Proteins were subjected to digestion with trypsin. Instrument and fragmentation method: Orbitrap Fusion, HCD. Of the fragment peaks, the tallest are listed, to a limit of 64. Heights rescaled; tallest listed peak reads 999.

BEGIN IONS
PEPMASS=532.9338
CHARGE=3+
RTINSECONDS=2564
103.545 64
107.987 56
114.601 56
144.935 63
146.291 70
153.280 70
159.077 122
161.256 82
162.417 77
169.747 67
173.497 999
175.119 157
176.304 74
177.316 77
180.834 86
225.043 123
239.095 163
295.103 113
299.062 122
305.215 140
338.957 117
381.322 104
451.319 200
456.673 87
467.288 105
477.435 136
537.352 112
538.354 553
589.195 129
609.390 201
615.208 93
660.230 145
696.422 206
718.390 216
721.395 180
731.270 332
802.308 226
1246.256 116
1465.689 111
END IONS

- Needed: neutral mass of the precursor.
  1595.780 Da, where the mass equals 3 times (m/z − 1.00728).

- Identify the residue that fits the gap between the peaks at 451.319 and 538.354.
  Gap 87.035: serine (S), residue mass 87.032.

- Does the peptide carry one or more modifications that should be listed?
  Yes. On the peptide: carbamidomethylation on C2 and a TMTpro tag on K13.

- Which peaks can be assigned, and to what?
  - 451.319: y1+ +K[TMTpro]
- 538.354: y2+ +S
- 609.390: y3+ +A
- 696.422: y4+ +S
- 589.195: b5+
- 660.230: b6+ +A
- 731.270: b7+ +A
- 802.308: b8+ +A
- 305.215: cleaved tag

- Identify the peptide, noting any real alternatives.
  PC[Carbamidomethyl]SEDAAAVSASK[TMTpro] (high, 99%)

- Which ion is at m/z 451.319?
  At m/z 451.319 the ion is y1+, which denotes the last residue (K), charge 1+.

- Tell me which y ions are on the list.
  y1, y2, y3 and y4.

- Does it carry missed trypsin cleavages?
  None.

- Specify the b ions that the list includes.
  b5, b6, b7 and b8.